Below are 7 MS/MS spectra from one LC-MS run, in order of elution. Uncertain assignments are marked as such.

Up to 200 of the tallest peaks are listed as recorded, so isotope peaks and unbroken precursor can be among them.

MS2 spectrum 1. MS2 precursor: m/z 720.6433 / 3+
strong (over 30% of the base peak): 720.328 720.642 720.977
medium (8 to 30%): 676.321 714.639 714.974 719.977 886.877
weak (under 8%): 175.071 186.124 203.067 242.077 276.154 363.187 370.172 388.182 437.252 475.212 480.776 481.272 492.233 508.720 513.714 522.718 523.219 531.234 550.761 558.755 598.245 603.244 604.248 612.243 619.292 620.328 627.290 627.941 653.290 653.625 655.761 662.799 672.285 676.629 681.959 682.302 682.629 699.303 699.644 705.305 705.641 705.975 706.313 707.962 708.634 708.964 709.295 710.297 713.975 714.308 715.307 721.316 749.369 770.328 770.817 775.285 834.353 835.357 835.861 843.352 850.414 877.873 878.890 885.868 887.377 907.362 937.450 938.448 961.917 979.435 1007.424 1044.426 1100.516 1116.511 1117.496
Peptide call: unidentified

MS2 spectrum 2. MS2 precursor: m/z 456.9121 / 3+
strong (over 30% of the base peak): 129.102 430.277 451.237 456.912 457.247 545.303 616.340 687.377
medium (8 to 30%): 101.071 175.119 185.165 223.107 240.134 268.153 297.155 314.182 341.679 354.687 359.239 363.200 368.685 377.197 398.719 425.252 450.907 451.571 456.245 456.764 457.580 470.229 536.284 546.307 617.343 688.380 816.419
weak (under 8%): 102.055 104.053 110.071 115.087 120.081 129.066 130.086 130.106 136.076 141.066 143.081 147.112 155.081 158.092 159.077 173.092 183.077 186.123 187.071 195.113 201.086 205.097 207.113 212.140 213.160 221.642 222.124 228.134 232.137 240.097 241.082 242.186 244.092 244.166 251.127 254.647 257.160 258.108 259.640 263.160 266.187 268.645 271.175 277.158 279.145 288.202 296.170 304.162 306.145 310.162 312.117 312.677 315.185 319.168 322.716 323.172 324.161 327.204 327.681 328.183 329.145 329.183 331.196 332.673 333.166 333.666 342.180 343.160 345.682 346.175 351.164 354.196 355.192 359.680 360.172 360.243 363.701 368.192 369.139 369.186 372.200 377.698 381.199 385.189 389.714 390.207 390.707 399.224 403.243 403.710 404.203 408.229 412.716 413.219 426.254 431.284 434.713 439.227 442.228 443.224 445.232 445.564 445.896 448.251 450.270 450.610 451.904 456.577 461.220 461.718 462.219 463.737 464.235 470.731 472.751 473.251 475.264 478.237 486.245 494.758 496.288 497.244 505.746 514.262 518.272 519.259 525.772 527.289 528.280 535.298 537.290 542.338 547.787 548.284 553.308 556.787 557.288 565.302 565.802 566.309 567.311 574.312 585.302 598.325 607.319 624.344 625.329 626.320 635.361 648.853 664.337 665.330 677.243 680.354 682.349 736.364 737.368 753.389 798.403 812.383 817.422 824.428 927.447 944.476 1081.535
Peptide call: not identified

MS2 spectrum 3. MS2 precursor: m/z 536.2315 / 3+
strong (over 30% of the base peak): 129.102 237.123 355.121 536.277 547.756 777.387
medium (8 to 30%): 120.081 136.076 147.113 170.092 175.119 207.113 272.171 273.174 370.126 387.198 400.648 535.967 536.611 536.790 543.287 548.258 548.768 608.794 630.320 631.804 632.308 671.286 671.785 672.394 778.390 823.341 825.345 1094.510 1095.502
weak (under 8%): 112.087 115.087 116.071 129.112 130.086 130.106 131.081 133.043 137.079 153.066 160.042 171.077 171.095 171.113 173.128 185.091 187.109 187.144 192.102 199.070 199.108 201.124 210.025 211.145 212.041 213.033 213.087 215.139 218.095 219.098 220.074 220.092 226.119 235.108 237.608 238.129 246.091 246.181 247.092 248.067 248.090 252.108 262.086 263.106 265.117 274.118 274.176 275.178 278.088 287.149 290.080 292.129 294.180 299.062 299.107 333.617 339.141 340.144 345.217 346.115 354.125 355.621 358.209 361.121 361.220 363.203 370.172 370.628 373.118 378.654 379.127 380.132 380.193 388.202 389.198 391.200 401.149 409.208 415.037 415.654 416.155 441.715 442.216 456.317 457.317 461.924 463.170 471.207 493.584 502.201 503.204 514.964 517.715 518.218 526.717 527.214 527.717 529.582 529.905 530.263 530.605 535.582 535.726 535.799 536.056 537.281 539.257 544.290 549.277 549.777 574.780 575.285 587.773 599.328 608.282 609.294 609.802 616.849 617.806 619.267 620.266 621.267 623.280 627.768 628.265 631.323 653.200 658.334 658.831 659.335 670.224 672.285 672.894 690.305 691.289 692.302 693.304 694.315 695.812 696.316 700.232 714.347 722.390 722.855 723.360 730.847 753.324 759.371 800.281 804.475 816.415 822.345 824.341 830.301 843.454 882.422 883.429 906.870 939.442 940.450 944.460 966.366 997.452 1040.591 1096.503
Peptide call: TYSC(cam)PDC(cam)GKTFNR as its M+1 isotope
Est. probability: 0.99
PTMs: carbamidomethylation on C4 and carbamidomethylation on C7
Protein: Zinc finger protein 768 (ZNF768, Q9H5H4)
Identified fragments:
175.119	y1
722.390	y6
882.422	y7
441.715	y7^2
997.452	y8
1094.510	y9
547.756	y9^2
627.768	y10^2
671.286	y11^2
265.117	b2
237.123	a2
373.118	int(C(cam)PD)
112.087	immonium R-NH3
120.081	immonium F
129.112	immonium R
133.043	immonium C(cam)
136.076	immonium Y
137.079	immonium Y 13C
238.129	a2 13C
442.216	y7^2 13C
548.258	y9^2 13C
628.265	y10^2 13C
671.785	y11^2 13C
672.285	y11^2 13C2
883.429	y7 13C

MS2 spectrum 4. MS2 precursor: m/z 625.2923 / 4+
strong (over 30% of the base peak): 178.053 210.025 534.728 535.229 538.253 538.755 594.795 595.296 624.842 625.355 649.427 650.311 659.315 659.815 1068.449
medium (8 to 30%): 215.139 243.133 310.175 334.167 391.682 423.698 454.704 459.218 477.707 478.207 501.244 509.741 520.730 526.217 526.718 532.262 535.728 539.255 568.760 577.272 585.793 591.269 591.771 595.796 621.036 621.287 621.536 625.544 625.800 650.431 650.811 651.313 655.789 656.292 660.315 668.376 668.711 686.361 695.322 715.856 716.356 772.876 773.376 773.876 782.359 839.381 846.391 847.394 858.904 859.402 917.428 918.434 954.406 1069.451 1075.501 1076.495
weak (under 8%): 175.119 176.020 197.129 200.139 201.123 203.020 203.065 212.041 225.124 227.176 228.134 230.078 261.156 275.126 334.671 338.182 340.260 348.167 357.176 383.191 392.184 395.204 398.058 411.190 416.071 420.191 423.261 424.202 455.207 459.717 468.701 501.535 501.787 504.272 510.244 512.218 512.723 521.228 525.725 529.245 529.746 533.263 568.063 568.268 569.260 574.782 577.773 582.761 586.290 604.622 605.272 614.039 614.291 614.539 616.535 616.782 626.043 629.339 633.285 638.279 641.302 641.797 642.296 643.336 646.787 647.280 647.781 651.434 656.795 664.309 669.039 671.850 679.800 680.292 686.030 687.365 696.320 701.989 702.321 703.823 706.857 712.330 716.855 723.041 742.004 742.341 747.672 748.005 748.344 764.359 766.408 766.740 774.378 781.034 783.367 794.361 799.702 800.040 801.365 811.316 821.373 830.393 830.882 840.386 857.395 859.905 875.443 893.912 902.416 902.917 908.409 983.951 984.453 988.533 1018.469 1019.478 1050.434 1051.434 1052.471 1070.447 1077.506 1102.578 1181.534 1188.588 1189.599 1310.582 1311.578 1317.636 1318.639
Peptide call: TGVHHYSGN(deam)NIELGTAC(cam)GKYYR
Est. probability: 0.95
PTMs: deamidation on N9 and carbamidomethylation on C17
Protein: Large ribosomal subunit protein eL30 (RPL30, P62888)
Identified fragments:
175.119	y1
338.182	y2
501.244	y3
629.339	y4
686.361	y5
846.391	y6
423.698	y6^2
917.428	y7
459.218	y7^2
1018.469	y8
509.741	y8^2
1075.501	y9
538.253	y9^2
1188.588	y10
594.795	y10^2
1317.636	y11
659.315	y11^2
715.856	y12^2
772.876	y13^2
830.393	y14^2
858.904	y15^2
902.416	y16^2
983.951	y17^2
1052.471	y18^2
701.989	y18^3
747.672	y19^3
799.702	y21^3
395.204	b4
532.262	b5
695.322	b6
348.167	b6^2
782.359	b7
391.682	b7^2
839.381	b8
420.191	b8^2
954.406	b9
477.707	b9^2
1068.449	b10
534.728	b10^2
1181.534	b11
591.269	b11^2
1310.582	b12
655.789	b12^2
712.330	b13^2
529.245	y9-H2O^2
585.793	y10-H2O^2
650.311	y11-H2O^2
706.857	y12-H2O^2
893.912	y16-NH3^2
821.373	b8-H2O
411.190	b8-H2O^2
468.701	b9-H2O^2
1050.434	b10-H2O
525.725	b10-H2O^2
526.217	b10-NH3^2
582.761	b11-NH3^2
646.787	b12-H2O^2
647.280	b12-NH3^2
703.823	b13-NH3^2
621.036	precursor-NH3^4
200.139	int(NI-CO)
215.139	int(IE-CO)
225.124	int(IE-H2O)
228.134	int(NI)
230.078	int(N(deam)N)
243.133	int(IE)
275.126	int(HH)
357.176	int(NIE)
392.184	b7^2 13C
424.202	y6^2 13C
459.717	y7^2 13C
478.207	b9^2 13C
510.244	y8^2 13C
526.718	b10-NH3^2 13C
529.746	y9-H2O^2 13C
533.263	b5 13C
535.229	b10^2 13C
535.728	b10^2 13C2
538.755	y9^2 13C
539.255	y9^2 13C2
586.290	y10-H2O^2 13C
591.771	b11^2 13C
595.296	y10^2 13C
595.796	y10^2 13C2
621.287	precursor-NH3^4 13C
621.536	precursor-NH3^4 13C2
647.781	b12-NH3^2 13C
650.811	y11-H2O^2 13C
651.313	y11-H2O^2 13C2
656.292	b12^2 13C
656.795	b12^2 13C2
659.815	y11^2 13C
660.315	y11^2 13C2
687.365	y5 13C
696.320	b6 13C
702.321	y18^3 13C
716.356	y12^2 13C
716.855	y12^2 13C2
748.005	y19^3 13C
748.344	y19^3 13C2
783.367	b7 13C
800.040	y21^3 13C
840.386	b8 13C
847.394	y6 13C
859.402	y15^2 13C
859.905	y15^2 13C2
902.917	y16^2 13C
918.434	y7 13C
984.453	y17^2 13C
1019.478	y8 13C
1051.434	b10-H2O 13C
1069.451	b10 13C
1070.447	b10 13C2
1076.495	y9 13C
1077.506	y9 13C2
1189.599	y10 13C
1311.578	b12 13C
1318.639	y11 13C

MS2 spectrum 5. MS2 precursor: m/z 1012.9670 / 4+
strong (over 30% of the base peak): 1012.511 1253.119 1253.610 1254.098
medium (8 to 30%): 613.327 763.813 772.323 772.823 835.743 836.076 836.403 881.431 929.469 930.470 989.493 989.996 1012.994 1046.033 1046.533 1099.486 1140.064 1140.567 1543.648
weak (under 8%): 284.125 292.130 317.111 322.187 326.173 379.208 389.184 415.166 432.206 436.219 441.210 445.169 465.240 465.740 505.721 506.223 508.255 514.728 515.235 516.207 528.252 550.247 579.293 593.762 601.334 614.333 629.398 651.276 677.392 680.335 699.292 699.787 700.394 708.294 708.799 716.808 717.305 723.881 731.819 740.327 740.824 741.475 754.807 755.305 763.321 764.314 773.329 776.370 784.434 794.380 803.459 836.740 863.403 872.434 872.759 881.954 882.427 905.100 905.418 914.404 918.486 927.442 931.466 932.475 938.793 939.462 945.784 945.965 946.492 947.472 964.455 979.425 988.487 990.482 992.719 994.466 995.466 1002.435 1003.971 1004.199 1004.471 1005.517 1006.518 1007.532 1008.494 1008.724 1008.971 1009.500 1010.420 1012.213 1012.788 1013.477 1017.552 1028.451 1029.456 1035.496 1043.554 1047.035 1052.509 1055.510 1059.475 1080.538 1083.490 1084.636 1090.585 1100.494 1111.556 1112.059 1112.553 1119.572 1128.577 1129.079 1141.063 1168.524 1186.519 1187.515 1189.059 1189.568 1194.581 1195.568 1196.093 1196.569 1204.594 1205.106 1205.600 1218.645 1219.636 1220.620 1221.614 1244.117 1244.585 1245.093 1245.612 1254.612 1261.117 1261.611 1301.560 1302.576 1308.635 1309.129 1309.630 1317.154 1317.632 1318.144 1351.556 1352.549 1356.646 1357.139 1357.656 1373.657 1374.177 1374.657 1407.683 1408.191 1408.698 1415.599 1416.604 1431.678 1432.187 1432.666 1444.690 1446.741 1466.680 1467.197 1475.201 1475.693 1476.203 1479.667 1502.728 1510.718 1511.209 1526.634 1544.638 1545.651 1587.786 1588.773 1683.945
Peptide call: ALHGEATNSM(ox)ASDNQPEGMISESLDNLESMMPNKVRK as its M+1 isotope
Est. probability: 0.99
PTMs: oxidation on M10
Protein: Double-stranded RNA-specific adenosine deaminase (ADAR, P55265)
Identified fragments:
741.475	y6
1090.585	y9
1219.636	y10
1446.741	y12
723.881	y12^2
945.965	y16^2
989.493	y17^2
1046.033	y18^2
1111.556	y19^2
1140.064	y20^2
1204.594	y21^2
1253.119	y22^2
835.743	y22^3
1317.154	y23^2
1374.177	y24^2
1431.678	y25^2
1475.201	y26^2
1510.718	y27^2
322.187	b3
379.208	b4
508.255	b5
579.293	b6
680.335	b7
794.380	b8
881.431	b9
441.210	b9^2
1028.451	b10
514.728	b10^2
1099.486	b11
550.247	b11^2
1186.519	b12
593.762	b12^2
1301.560	b13
651.276	b13^2
1415.599	b14
708.294	b14^2
1543.648	b15
772.323	b15^2
979.425	b19^2
1479.667	b28^2
872.434	y15-H2O^2
1195.568	y21-H2O^2
1196.093	y21-NH3^2
1244.117	y22-H2O^2
1244.585	y22-NH3^2
1308.635	y23-NH3^2
1466.680	y26-NH3^2
776.370	b8-H2O
389.184	b8-NH3^2
863.403	b9-H2O
432.206	b9-H2O^2
964.455	b10-CH4SO
1010.420	b10-H2O
505.721	b10-H2O^2
1168.524	b12-H2O
699.292	b14-H2O^2
1526.634	b15-NH3
763.321	b15-H2O^2
763.813	b15-NH3^2
284.125	int(PEG)
317.111	int(SDN)
415.166	int(PEGM)
445.169	int(SDNQ)
528.252	int(PEGMI)
506.223	b10-H2O^2 13C
708.799	b14^2 13C
764.314	b15-NH3^2 13C
772.823	b15^2 13C
773.329	b15^2 13C2
836.076	y22^3 13C
836.403	y22^3 13C2
836.740	y22^3 13C3
882.427	b9 13C
989.996	y17^2 13C
1029.456	b10 13C
1046.533	y18^2 13C
1047.035	y18^2 13C2
1100.494	b11 13C
1112.059	y19^2 13C
1112.553	y19^2 13C2
1140.567	y20^2 13C
1141.063	y20^2 13C2
1187.515	b12 13C
1205.106	y21^2 13C
1205.600	y21^2 13C2
1245.093	y22-NH3^2 13C
1253.610	y22^2 13C
1309.129	y23-NH3^2 13C
1309.630	y23-NH3^2 13C2
1416.604	b14 13C
1432.187	y25^2 13C
1475.693	y26^2 13C
1476.203	y26^2 13C2
1511.209	y27^2 13C

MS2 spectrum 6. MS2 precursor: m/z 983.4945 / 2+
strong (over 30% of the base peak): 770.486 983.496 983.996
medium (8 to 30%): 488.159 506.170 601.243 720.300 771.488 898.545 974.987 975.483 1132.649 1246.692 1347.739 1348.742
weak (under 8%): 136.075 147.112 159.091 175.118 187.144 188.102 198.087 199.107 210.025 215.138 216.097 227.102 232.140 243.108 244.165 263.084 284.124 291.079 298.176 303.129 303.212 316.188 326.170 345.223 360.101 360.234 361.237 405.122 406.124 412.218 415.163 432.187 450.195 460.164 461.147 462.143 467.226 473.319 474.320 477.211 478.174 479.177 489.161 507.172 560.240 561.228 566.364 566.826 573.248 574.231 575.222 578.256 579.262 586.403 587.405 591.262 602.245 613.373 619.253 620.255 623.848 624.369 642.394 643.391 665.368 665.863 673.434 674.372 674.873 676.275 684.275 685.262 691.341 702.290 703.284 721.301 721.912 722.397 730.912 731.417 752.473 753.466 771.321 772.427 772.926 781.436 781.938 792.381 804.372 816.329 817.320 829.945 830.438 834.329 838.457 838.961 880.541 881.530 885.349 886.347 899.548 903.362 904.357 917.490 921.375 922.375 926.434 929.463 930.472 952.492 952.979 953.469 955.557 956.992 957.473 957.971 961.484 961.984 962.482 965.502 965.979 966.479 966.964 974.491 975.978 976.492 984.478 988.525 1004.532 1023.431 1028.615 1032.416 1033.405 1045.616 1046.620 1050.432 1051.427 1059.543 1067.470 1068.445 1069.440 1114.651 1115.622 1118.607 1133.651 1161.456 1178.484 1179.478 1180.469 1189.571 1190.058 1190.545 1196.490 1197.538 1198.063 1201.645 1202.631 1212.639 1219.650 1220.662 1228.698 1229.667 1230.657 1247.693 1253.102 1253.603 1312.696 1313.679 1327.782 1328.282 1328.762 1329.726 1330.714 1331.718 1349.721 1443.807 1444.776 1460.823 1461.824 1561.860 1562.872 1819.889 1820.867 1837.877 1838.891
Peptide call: C(pyrocam)FNTLTNSFQPSLLGRK
Est. probability: 0.75
Identified fragments:
147.112	y1
303.212	y2
360.234	y3
473.319	y4
586.403	y5
673.434	y6
770.486	y7
898.545	y8
1045.616	y9
1132.649	y10
566.826	y10^2
1246.692	y11
623.848	y11^2
1347.739	y12
674.372	y12^2
1460.823	y13
730.912	y13^2
1561.860	y14
781.436	y14^2
838.457	y15^2
291.079	b2
405.122	b3
506.170	b4
619.253	b5
720.300	b6
921.375	b8
1068.445	b9
1196.490	b10
1819.889	b16
752.473	y7-H2O
753.466	y7-NH3
880.541	y8-H2O
1115.622	y10-NH3
1229.667	y11-NH3
1329.726	y12-H2O
1330.714	y12-NH3
665.368	y12-H2O^2
665.863	y12-NH3^2
721.912	y13-H2O^2
722.397	y13-NH3^2
772.427	y14-H2O^2
772.926	y14-NH3^2
829.945	y15-NH3^2
488.159	b4-H2O
601.243	b5-H2O
702.290	b6-H2O
816.329	b7-H2O
817.320	b7-NH3
903.362	b8-H2O
1050.432	b9-H2O
1178.484	b10-H2O
1179.478	b10-NH3
263.084	a2
478.174	a4
591.262	a5
974.491	precursor-H2O^2
974.987	precursor-NH3^2
983.496	precursor^2
187.144	int(TL-CO)
188.102	int(NT-CO)
198.087	int(NT-H2O)
215.138	int(TL)
216.097	int(NT)
298.176	int(PSL)
303.129	int(TNS)
316.188	int(TLT)
450.195	int(TNSF)
477.211	int(NSFQ)
361.237	y3 13C
406.124	b3 13C
474.320	y4 13C
479.177	a4 13C
489.161	b4-H2O 13C
507.172	b4 13C
587.405	y5 13C
602.245	b5-H2O 13C
620.255	b5 13C
674.873	y12^2 13C
721.301	b6 13C
731.417	y13^2 13C
771.488	y7 13C
781.938	y14^2 13C
838.961	y15^2 13C
899.548	y8 13C
922.375	b8 13C
975.483	precursor-NH3^2 13C
975.978	precursor-NH3^2 13C2
983.996	precursor^2 13C
1046.620	y9 13C
1051.427	b9-H2O 13C
1069.440	b9 13C
1133.651	y10 13C
1247.693	y11 13C
1331.718	y12-NH3 13C
1348.742	y12 13C
1461.824	y13 13C
1562.872	y14 13C

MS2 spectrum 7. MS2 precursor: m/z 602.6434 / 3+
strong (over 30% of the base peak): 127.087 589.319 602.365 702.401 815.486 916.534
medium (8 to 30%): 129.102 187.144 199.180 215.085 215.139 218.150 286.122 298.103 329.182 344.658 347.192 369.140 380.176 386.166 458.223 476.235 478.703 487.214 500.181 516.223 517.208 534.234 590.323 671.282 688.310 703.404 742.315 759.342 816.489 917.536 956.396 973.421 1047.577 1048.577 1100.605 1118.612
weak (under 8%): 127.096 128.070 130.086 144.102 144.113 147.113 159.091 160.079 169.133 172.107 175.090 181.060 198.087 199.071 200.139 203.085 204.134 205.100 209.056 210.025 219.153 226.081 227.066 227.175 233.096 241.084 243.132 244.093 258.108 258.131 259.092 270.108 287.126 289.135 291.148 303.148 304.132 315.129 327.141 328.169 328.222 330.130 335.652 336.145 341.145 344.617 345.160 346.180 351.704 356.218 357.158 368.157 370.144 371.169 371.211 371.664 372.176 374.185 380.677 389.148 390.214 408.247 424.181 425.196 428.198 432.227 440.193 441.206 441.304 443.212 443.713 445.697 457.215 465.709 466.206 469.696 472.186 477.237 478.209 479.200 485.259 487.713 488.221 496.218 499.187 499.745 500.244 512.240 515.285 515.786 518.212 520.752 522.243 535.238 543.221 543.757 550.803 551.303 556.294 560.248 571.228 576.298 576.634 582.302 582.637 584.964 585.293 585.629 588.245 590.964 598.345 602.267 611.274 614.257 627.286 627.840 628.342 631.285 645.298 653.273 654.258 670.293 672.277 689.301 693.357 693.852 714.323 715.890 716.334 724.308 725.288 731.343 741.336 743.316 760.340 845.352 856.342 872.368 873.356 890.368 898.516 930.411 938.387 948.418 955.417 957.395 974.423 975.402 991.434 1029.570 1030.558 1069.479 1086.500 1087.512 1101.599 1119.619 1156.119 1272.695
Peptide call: QDAAMK(carb)AMTILLEEAK
Est. probability: 0.90
PTMs: carbamylation on K6
Protein: Double-stranded RNA-specific adenosine deaminase (ADAR, P55265)
Identified fragments:
147.113	y1
218.150	y2
347.192	y3
476.235	y4
589.319	y5
702.401	y6
351.704	y6^2
815.486	y7
408.247	y7^2
916.534	y8
1047.577	y9
1118.612	y10
244.093	b2
315.129	b3
386.166	b4
517.208	b5
688.310	b6
344.658	b6^2
759.342	b7
380.176	b7^2
445.697	b8^2
991.434	b9
496.218	b9^2
129.102	y1-H2O
130.086	y1-NH3
200.139	y2-H2O
329.182	y3-H2O
458.223	y4-H2O
898.516	y8-H2O
1029.570	y9-H2O
515.285	y9-H2O^2
1100.605	y10-H2O
550.803	y10-H2O^2
1272.695	y11-NH3
226.081	b2-H2O
227.066	b2-NH3
298.103	b3-NH3
368.157	b4-H2O
369.140	b4-NH3
500.181	b5-NH3
670.293	b6-H2O
671.282	b6-NH3
335.652	b6-H2O^2
336.145	b6-NH3^2
741.336	b7-H2O
742.315	b7-NH3
371.169	b7-H2O^2
371.664	b7-NH3^2
872.368	b8-H2O
873.356	b8-NH3
973.421	b9-H2O
487.214	b9-H2O^2
1086.500	b10-H2O
543.757	b10-H2O^2
175.090	int(AM-CO)
187.144	int(TI-CO)
199.180	int(IL-CO)
203.085	int(AM)
205.100	int(MT-CO)
215.085	int(MT-H2O)
215.139	int(TI)
227.175	int(IL)
233.096	int(MT)
241.084	int(EE-H2O)
243.132	int(LE)
258.108	int(DAA)
259.092	int(EE)
286.122	int(AMT-H2O)
303.148	int(MK(carb))
304.132	int(AMT)
328.169	int(MTI-H2O)
328.222	int(TIL)
330.130	int(EEA)
346.180	int(MTI)
356.218	int(LLE)
372.176	int(LEE)
374.185	int(AMK(carb))
389.148	int(DAAM)
441.304	int(TILL)
443.212	int(LEEA)
485.259	int(LLEE)
219.153	y2 13C
287.126	int(AMT-H2O) 13C
345.160	b6^2 13C
370.144	b4-NH3 13C
380.677	b7^2 13C
477.237	y4 13C
487.713	b9-H2O^2 13C
515.786	y9-H2O^2 13C
518.212	b5 13C
551.303	y10-H2O^2 13C
590.323	y5 13C
703.404	y6 13C
743.316	b7-NH3 13C
760.340	b7 13C
816.489	y7 13C
917.536	y8 13C
974.423	b9-H2O 13C
1048.577	y9 13C
1087.512	b10-H2O 13C
1101.599	y10-H2O 13C
1119.619	y10 13C

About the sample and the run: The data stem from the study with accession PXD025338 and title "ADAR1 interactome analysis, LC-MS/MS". In terms of species, the sample is from Homo sapiens. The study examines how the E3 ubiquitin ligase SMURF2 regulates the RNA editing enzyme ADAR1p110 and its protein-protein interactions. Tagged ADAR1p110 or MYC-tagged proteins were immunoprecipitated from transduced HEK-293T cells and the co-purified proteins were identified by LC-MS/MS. Sample details: strain: HEK-293T; material: cells. The digest was prepared with trypsin. Mass spectrometer Q Exactive, fragmentation HCD.